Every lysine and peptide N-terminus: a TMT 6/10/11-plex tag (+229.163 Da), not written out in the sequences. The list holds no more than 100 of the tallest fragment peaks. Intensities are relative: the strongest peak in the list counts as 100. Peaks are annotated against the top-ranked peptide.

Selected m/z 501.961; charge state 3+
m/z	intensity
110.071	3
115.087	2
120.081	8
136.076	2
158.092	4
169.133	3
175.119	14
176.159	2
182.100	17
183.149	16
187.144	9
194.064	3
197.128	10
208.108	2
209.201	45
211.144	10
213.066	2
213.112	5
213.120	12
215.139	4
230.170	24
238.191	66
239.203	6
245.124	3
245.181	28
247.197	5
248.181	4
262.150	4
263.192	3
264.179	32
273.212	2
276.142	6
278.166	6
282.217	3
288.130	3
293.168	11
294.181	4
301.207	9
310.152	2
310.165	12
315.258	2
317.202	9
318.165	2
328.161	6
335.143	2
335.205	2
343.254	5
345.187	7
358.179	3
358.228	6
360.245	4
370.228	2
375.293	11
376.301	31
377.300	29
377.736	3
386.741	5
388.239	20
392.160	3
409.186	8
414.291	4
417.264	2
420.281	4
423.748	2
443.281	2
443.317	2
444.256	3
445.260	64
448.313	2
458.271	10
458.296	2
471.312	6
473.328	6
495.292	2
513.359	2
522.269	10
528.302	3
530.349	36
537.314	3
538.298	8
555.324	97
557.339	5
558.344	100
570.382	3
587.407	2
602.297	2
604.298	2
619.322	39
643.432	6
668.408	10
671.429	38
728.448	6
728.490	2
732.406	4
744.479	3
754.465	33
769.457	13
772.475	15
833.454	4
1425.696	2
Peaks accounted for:
b4 558.34
y5-CH4SO 555.32
b3 445.26
y5 619.32
b5 671.43
a4 530.35
b6-H2O 754.47
tag ion 230.17
b2 388.24
b6 772.48
y1 175.12
y7-CH4SO 769.46
y5++ 310.17
y4-CH4SO 458.27
y6-CH4SO 668.41
y4 522.27
b1 317.20
y3 409.19
y3-CH4SO 345.19
y5-CH4SO++ 278.17
a5 643.43
y2 262.15
y7 833.45
a2 360.25
y6 732.41
y1-NH3 158.09
a6 744.48
y3-NH3 392.16
PIM[Oxidation] internal 358.18
y2-NH3 245.12
a3 417.26
b2-H2O 370.23
y5-NH3 602.30
Candidates:
- SAGILTLPIM[Oxidation]SR | almost certain, 99%
Mods: oxidation on M10; Monoisotopic mass: 1502.8693 Da; Explained intensity: 54%; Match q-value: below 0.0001; Neutral mass: 1502.861 Da; Order not shown by the fragments: none

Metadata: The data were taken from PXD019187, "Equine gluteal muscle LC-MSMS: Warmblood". The sample was obtained from Equus caballus. Recorded for this sample: strain: Warmblood; material: gluteus medius muscle; mixed groups: myofibrillar myopathy and control horses in one TMT10 set; extract: RIPA buffer protein extract, tryptic peptides. Proteolysis: trypsin. Acquisition was done on Q Exactive HF.